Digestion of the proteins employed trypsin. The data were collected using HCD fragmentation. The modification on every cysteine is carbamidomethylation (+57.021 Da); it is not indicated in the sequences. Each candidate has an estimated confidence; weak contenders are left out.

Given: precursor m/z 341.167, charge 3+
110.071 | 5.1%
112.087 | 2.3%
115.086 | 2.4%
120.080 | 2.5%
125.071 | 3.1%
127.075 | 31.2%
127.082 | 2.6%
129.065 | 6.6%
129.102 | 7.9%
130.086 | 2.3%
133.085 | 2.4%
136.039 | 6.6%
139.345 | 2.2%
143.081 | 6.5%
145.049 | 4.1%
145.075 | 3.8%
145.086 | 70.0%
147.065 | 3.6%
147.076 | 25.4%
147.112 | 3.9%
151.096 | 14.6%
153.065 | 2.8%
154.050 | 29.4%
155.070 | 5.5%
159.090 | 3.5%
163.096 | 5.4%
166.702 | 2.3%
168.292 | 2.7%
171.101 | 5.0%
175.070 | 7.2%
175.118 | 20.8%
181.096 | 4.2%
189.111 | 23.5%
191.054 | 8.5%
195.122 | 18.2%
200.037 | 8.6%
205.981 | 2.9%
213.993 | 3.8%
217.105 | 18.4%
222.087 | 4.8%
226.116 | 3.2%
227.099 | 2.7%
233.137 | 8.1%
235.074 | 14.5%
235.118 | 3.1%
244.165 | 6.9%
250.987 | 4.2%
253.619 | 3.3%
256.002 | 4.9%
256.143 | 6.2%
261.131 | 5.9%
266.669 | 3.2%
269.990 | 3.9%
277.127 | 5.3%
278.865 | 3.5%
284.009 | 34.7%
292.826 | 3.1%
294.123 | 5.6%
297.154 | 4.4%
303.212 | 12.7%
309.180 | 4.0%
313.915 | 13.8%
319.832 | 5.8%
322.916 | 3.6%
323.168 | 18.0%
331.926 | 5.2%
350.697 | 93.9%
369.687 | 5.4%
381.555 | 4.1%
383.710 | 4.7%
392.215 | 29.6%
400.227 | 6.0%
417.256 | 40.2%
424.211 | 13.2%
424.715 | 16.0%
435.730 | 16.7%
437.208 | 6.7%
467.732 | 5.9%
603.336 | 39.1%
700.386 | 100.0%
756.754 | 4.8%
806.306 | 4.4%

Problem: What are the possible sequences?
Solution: SSM(+15.99)PWNKR - 0.99

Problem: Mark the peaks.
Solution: [(700.386, "y5"), (350.697, "y5 2+"), (417.256, "y3"), (603.336, "y4"), (392.215, "y6-CH4SO 2+"), (147.076, "a2"), (175.118, "y1"), (435.730, "y7-CH4SO 2+"), (424.211, "y6 2+"), (303.212, "y2"), (175.070, "b2"), (400.227, "y3-NH3"), (467.732, "y7 2+"), (319.832, "prec-CH4SO 3+"), (159.090, "W immonium"), (112.087, "R-NH3 immonium")]

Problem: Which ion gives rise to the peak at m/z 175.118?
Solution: The peak at m/z 175.118 is assigned to y1, which represents the last residue (R), charge 1+.

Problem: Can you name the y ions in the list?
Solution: y1, y2, y3, y4, y5, y6 and y7.

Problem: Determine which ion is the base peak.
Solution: At m/z 700.386: y5, corresponding to the last 5 residues (PWNKR), charge 1+.

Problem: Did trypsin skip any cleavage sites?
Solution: Number missed: 1, directly after K7.